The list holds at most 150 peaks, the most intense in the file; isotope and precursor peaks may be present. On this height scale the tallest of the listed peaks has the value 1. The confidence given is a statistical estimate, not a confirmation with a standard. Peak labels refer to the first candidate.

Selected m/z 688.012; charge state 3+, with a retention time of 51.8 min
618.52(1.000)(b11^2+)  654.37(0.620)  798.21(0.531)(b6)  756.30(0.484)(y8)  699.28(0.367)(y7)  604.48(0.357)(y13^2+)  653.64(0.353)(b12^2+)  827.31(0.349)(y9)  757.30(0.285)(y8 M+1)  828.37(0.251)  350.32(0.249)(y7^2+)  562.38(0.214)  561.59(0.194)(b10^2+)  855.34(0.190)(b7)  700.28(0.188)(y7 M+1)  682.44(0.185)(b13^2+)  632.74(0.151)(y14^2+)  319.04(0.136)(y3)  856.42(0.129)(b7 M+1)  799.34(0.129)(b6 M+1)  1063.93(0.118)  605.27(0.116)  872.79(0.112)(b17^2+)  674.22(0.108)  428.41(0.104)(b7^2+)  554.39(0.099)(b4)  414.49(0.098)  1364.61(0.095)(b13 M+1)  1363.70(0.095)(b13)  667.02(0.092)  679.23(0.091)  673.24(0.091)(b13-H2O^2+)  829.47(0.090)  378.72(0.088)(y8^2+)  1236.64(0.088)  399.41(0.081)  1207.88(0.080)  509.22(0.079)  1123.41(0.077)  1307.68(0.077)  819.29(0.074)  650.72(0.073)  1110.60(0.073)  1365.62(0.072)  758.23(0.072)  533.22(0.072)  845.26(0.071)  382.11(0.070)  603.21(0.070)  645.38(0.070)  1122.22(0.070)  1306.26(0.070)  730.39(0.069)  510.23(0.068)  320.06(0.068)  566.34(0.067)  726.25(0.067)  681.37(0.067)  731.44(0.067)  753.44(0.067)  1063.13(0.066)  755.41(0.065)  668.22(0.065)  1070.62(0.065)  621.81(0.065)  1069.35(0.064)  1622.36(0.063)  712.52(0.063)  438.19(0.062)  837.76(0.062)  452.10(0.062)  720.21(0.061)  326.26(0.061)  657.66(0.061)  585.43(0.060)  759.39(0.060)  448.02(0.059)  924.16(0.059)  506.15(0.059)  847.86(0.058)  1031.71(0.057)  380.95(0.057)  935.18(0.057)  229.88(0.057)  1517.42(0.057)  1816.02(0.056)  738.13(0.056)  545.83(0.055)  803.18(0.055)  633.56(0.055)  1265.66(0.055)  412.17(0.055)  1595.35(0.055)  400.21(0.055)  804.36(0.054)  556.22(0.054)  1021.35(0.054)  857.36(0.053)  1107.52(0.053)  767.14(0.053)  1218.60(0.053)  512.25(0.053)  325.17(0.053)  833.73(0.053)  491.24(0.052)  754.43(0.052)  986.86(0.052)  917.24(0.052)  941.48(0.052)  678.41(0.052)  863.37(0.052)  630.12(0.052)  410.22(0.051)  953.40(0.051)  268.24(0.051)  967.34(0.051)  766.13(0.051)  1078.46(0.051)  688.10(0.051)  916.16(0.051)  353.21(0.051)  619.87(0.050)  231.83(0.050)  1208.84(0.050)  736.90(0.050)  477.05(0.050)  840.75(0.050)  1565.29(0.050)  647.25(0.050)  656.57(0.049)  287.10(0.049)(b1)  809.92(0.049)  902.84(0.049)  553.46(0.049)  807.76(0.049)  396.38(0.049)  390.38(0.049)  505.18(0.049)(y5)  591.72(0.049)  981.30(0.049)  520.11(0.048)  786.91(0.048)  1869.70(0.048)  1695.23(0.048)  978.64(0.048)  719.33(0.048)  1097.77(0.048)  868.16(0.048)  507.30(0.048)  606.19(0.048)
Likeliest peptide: (tmt)-GPP(ox)GPM(ox)GPP(ox)GLAGPPGESGR (possible, 40%); alternatively (tmt)-GPP(ox)GP(ox)MGPP(ox)GLAGPPGESGR (unlikely, 15%); alternatively (tmt)-GP(ox)P(ox)GPMGPP(ox)GLAGPPGESGR (unlikely, 10%); alternatively (tmt)-GP(ox)PGPM(ox)GPP(ox)GLAGPPGESGR (unlikely, 5%)
Neutral mass: 2061.014 Da

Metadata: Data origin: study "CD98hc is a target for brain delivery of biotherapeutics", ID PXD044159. Sample source (organism): Homo sapiens. The digesting enzyme was trypsin. The instrument was Orbitrap Fusion, and the fragmentation method was CID. Expect fragment mass errors of up to 0.5 m/z.